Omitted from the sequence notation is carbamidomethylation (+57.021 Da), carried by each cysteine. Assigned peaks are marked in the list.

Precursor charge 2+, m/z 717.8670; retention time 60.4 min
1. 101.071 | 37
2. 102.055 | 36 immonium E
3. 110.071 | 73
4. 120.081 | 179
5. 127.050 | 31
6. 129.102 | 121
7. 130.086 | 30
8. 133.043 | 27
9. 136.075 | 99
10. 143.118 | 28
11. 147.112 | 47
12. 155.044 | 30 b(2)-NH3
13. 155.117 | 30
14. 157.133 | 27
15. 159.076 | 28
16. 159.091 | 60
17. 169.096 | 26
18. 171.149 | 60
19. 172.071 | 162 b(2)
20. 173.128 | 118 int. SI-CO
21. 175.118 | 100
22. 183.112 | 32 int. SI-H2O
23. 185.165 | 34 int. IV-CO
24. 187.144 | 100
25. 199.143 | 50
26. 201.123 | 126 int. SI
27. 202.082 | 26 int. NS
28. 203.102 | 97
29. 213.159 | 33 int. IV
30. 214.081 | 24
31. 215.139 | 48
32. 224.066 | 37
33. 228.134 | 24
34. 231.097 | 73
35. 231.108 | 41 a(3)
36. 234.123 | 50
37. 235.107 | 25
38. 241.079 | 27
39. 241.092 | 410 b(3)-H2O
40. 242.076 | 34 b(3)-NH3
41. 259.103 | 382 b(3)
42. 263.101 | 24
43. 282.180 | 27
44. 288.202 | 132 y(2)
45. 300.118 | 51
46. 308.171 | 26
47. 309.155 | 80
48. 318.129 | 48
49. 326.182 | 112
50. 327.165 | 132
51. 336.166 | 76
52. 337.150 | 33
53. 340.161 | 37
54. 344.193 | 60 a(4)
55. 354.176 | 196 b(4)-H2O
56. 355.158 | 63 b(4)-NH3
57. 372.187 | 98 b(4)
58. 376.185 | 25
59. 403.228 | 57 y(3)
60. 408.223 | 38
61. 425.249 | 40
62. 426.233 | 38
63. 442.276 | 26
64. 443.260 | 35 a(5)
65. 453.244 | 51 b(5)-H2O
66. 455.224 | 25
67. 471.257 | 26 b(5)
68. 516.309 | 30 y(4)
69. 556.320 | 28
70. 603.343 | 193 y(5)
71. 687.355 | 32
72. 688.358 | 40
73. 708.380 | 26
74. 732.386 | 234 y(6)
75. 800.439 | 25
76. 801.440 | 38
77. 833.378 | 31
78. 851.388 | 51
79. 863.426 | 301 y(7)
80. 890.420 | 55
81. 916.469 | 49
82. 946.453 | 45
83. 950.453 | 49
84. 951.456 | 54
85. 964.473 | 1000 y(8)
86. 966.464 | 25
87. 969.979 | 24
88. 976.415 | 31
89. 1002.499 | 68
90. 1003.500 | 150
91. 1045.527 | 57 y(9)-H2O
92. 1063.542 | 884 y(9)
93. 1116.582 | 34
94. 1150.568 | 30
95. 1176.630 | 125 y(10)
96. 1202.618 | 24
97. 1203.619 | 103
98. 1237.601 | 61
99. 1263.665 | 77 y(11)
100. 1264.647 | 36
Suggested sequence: GNSIVTMESLDRI, probability 99%
Modifications: none
Formula: C59H103N17O22S
Precursor error: +0.7 ppm
Share of listed intensity explained: 59%
Bond coverage: 10 of 12
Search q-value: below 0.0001
Order taken from the database: G1-N2, R12-I13
Likely interfering peptide: AQSFIQELESER, 2+, precursor 718.85. Ions: y(1) 175.12, y(7) 890.42, y(8) 1003.50, y(9) 1150.57, y(10) 1237.60

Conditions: The sample was prepared from Actinia fragacea. Sample details: material: nematocysts; extract: SDT buffer protein extract, trypsin digest. Protease used: trypsin. Acquisition was done on Q Exactive HF.